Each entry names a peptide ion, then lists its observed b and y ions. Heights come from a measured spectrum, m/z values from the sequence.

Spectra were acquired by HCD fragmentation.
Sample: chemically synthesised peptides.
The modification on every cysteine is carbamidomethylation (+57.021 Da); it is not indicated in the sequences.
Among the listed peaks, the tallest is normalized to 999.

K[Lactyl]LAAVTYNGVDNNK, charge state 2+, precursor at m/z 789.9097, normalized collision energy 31
147.113 402 y_1+
261.156 108 y_2+
314.207 842 b_2+
375.199 198 y_3+
385.245 999 b_3+
456.282 420 b_4+
490.226 124 y_4+
555.350 26 b_5+
589.294 127 y_5+
646.315 225 y_6+
659.836 33 b_12++
760.358 174 y_7+
923.422 190 y_8+
1024.469 932 y_9+
1123.538 158 y_10+
1194.575 366 y_11+
1265.612 664 y_12+
1378.696 63 y_13+

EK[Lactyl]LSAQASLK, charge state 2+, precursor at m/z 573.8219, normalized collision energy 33
147.113 528 y_1+
260.197 213 y_2+
330.166 318 b_2+
347.229 291 y_3+
418.266 187 y_4+
443.250 61 b_3+
509.301 41 y_9++
546.325 99 y_5+
617.362 293 y_6+
704.394 999 y_7+
817.478 961 y_8+
887.447 69 b_8+

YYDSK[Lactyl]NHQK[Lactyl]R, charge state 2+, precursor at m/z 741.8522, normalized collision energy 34
175.119 999 y_1+
375.235 164 y_2+
442.161 125 b_3+
503.294 146 y_3+
521.275 260 y_7++
578.789 268 y_8++
640.353 239 y_4+
660.321 246 y_9++
754.395 268 y_5+
954.512 99 y_6+
1041.544 308 y_7+
1156.571 275 y_8+
1308.585 94 b_9+